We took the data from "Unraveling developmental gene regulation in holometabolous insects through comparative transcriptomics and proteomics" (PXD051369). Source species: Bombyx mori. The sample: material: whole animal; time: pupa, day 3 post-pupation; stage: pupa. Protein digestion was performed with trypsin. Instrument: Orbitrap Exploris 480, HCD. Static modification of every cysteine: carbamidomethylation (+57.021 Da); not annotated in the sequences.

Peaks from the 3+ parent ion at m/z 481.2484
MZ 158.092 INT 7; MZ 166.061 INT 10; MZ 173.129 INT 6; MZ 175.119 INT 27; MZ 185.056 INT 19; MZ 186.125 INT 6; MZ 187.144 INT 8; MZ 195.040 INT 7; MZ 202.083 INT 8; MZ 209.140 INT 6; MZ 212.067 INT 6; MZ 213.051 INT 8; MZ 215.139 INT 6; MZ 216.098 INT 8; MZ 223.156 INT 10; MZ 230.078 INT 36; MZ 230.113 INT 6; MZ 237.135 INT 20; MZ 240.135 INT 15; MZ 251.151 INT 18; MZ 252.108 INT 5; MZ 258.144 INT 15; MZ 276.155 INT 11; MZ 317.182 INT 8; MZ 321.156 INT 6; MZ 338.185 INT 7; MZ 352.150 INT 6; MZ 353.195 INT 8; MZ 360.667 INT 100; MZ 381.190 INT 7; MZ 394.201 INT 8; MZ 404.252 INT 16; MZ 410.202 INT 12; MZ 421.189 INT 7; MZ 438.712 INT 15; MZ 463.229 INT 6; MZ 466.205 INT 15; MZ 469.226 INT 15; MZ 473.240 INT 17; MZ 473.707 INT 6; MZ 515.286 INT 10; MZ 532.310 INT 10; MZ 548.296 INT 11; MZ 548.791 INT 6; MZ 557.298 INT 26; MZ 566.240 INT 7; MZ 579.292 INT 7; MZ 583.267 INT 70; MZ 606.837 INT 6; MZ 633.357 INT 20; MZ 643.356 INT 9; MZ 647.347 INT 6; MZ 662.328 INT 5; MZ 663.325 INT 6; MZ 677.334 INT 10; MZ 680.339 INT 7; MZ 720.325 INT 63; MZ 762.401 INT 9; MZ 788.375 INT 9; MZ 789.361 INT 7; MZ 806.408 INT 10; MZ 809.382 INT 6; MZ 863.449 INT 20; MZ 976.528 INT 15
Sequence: DNVHLTETQKEK (99%)
Modifications: none
Error: +1.7 ppm
Intensity explained: 32%
Bonds covered: 9 of 11
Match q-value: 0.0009
Observed mass: 1440.723 Da
Residues whose order the peaks leave open: D1-N2, E11-K12
Peak assignments: 202.083 a(2), 212.067 b(2)-H2O, 213.051 b(2)-NH3, 230.078 b(2), 258.144 y(2)-H2O, 276.155 y(2), 317.182 y(5) 2+, 404.252 y(3), 466.205 b(4), 515.286 y(4)-NH3, 532.310 y(4), 548.296 y(9)-H2O 2+, 548.791 y(9)-NH3 2+, 557.298 y(9) 2+, 579.292 b(5), 606.837 y(10) 2+, 633.357 y(5), 662.328 b(6)-H2O, 680.339 b(6), 762.401 y(6), 809.382 b(7), 863.449 y(7), 976.528 y(8)